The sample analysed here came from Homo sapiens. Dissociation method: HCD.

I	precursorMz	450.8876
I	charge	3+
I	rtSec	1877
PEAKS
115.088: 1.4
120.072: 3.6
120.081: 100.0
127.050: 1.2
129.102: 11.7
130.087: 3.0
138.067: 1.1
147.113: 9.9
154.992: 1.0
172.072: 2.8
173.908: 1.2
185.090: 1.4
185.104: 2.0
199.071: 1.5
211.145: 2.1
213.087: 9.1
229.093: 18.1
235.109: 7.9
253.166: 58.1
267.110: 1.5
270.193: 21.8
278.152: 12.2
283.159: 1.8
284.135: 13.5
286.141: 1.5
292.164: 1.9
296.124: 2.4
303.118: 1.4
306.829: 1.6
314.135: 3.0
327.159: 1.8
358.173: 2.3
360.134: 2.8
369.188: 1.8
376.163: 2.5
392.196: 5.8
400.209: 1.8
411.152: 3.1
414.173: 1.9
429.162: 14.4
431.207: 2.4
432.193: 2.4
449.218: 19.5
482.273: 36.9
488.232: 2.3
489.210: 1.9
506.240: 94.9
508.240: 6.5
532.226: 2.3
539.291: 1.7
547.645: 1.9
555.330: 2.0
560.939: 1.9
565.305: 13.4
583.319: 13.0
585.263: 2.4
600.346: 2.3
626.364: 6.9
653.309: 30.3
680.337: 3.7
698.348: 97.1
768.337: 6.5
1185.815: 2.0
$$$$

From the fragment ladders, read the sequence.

Precursor neutral mass is 1349.641 Da (m/z 450.8876, charge state 3+).

y-ion series, C-terminus onward, starting at 19.018 (water plus a proton):
y1 147.113: +128.095 = K
y2 278.152: +131.039 = M
y3 392.196: +114.044 = N
y4 449.218: +57.022 = G
y5 506.240: +57.022 = G
y6 653.309: +147.069 = F
y7 768.337: +115.028 = D
Interval from the last y ion to the full peptide (MH+): 582.31 = unidentified residues

b ions read from the N-terminal end; the starting point is a proton (1.007):
b2 270.193: +269.186 = perhaps L/I + R (order unknown)
b4 482.273: +212.080 = perhaps D + P (order unknown)
b5 583.319: +101.046 = T
b6 698.348: +115.029 = D

Result: <269.186><212.080>TDFGGNMK, incomplete where a mass is shown.

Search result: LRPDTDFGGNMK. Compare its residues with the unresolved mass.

269.186: LR, 269.185 by calculation
212.080: PD, 212.080 by calculation
Calculated mass 1349.640 Da; observed 1349.641 Da.

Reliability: almost certain
Interpreted peaks:
- 120.081: imm F
- 129.102: y1-H2O+
- 130.087: y1-NH3+
- 147.113: y1+
- 172.072: internal GN
- 213.087: internal PD
- 229.093: internal GGN
- 253.166: b2-NH3+
- 270.193: b2+
- 278.152: y2+
- 283.159: b5-H2O++
- 292.164: b5++
- 296.124: internal PDT-H2O
- 314.135: internal PDT
- 327.159: y6++
- 360.134: internal GGNM
- 369.188: internal RPD
- 376.163: internal FGGN
- 392.196: y3+
- 429.162: internal PDTD
- 431.207: y4-H2O+
- 432.193: y4-NH3+
- 449.218: y4+
- 482.273: b4+
- 489.210: y5-NH3+
- 506.240: y5+
- 532.226: y10-H2O++
- 555.330: a5+
- 565.305: b5-H2O+
- 583.319: b5+
- 653.309: y6+
- 680.337: b6-H2O+
- 698.348: b6+
- 768.337: y7+